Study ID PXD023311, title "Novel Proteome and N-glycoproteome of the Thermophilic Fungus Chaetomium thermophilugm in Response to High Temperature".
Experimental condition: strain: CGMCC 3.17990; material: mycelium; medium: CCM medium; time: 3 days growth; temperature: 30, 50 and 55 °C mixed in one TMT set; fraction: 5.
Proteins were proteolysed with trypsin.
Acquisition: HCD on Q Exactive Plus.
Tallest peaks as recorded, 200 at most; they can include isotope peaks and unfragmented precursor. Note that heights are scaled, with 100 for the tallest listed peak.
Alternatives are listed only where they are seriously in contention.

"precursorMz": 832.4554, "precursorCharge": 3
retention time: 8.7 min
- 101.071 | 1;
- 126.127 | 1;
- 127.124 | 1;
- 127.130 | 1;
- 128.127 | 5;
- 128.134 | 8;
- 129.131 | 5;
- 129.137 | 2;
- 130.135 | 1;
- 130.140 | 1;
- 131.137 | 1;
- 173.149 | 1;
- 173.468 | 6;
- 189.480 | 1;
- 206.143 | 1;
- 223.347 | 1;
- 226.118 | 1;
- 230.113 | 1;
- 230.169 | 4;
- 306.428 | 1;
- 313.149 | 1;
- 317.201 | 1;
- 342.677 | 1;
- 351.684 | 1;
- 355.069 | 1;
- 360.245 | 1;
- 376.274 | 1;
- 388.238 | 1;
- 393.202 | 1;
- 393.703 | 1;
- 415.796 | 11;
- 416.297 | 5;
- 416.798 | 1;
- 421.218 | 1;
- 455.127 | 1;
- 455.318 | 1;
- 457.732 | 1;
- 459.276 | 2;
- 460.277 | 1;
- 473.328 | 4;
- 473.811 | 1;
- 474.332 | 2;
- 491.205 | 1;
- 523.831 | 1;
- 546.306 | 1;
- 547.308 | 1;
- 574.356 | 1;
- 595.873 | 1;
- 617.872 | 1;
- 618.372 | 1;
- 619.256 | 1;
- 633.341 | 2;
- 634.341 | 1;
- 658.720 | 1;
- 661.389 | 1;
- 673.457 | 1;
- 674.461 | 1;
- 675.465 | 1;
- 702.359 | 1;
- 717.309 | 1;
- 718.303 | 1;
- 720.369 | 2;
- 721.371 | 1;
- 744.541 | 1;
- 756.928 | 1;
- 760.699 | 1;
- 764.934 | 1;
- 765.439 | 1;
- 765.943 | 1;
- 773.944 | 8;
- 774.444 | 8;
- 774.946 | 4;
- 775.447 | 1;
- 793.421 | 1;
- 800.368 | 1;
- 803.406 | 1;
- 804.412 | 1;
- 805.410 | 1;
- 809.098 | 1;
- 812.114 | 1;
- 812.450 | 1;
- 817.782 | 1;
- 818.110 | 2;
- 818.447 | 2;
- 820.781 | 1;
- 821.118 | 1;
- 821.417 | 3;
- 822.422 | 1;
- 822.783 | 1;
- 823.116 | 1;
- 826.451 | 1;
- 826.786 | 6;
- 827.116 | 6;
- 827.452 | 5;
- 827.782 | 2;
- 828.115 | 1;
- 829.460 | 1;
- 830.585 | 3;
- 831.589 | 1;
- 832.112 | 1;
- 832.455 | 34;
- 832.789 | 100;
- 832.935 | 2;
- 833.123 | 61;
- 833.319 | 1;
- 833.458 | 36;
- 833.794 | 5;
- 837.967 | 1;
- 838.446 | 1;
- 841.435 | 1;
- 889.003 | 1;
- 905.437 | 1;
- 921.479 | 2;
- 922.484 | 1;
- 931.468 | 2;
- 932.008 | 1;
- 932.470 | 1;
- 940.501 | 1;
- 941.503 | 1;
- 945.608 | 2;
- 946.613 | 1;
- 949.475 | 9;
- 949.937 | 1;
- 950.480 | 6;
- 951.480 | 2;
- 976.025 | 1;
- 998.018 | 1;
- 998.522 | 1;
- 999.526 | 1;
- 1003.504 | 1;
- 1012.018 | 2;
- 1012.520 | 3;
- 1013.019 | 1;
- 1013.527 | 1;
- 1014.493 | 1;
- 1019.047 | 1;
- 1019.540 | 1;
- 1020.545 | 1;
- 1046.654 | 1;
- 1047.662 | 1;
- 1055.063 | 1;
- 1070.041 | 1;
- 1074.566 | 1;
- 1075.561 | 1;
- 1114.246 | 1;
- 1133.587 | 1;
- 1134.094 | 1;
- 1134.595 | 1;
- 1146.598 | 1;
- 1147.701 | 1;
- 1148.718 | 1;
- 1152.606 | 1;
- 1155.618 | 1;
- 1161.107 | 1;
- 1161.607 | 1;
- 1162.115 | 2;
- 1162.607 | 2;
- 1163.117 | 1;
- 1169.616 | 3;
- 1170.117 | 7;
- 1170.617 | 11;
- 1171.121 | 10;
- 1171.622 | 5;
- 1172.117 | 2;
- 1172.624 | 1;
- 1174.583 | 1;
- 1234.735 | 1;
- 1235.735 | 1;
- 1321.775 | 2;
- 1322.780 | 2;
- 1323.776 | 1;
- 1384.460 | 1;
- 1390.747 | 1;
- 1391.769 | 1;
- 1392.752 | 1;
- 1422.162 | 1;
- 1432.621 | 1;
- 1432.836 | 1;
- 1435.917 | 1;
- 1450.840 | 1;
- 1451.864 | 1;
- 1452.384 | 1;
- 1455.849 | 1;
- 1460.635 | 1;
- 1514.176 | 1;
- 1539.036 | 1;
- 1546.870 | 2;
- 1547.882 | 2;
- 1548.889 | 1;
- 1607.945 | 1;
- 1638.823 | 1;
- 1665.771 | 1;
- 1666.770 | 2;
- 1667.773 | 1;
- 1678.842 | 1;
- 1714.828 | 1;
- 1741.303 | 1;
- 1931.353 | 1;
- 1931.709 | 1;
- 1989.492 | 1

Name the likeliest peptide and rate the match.
[TMT6plex]-SAASSSTQPQSSTTDK[TMT6plex]PK[TMT6plex]
ID confidence: 99%
Not ruled out: none found

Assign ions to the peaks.
832.46: precursor^3, 415.80: y3^2, 949.48: b8, 773.94: y10^2, 774.44: y10^2+i, 128.13: reporter, 827.12: precursor-NH3^3+i, 826.79: precursor-NH3^3, 950.48: b8+i, 128.13: reporter, 416.30: y3^2+i, 129.13: reporter, 827.45: precursor-NH3^3+2i, 230.17: whole tag, 473.33: y2, 774.95: y10^2+2i, 1012.52: b16^2+i, 821.42: b7, 830.59: y3, 1547.88: y10+i, 951.48: b8+2i, 1322.78: y8+i, 720.37: b6, 633.34: b5, 931.47: b8-H2O, 921.48: a8, 1321.78: y8, 459.28: b3, 1546.87: y10, 474.33: y2+i, 827.78: precursor-NH3^3+3i, 1012.02: b16^2, 129.14: reporter, 1666.77: b15+i, 945.61: y4, 455.32: y2-H2O, 1665.77: b15, 1667.77: b15+2i, 317.20: b1, 1147.70: y6, 803.41: b7-H2O, 1234.74: y7, 1046.65: y5, 661.39: y8^2, 376.27: y1, 822.42: b7+i, 127.13: reporter, 932.47: b8-H2O+i, 826.45: precursor-H2O^3, 617.87: y7^2, 313.15: internal PQS, 1235.74: y7+i, 388.24: b2, 1013.02: b16^2+2i, 1174.58: b10, 546.31: b4, 829.46: y11-NH3^2, 1548.89: y10+2i, 775.45: y10^2+3i, 932.01: y13^2, 702.36: b6-H2O, 131.14: reporter, 460.28: b3+i, 416.80: y3^2+2i, 127.12: reporter, 126.13: reporter, 831.59: y3+i, 574.36: y6^2, 130.14: reporter, 634.34: b5+i, 721.37: b6+i, 804.41: b7-H2O+i, 226.12: internal QP, 922.48: a8+i, 523.83: y5^2, 1013.53: b16^2+3i, 946.61: y4+i, 765.94: y10-H2O^2+2i, 1047.66: y5+i, 547.31: b4+i, 1003.50: b16-NH3^2, 101.07: immonium Q, 1019.05: y15^2, 793.42: a7, 765.44: y10-H2O^2+i, 764.93: y10-H2O^2, 837.97: y11^2, 1323.78: y8+2i, 360.25: a2, 230.11: internal TQ, 130.14: reporter, 618.37: y7^2+i, 805.41: b7-H2O+2i

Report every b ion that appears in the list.
b1, b2, b3, b4, b5, b6, b7, b8, b10, b15 and b16.

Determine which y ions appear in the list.
y1, y2, y3, y4, y5, y6, y7, y8, y10, y11, y13 and y15.

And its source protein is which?
Uncharacterized protein (CTHT_0055160, G0SBX7, Chaetomium thermophilum), residues 440 to 457.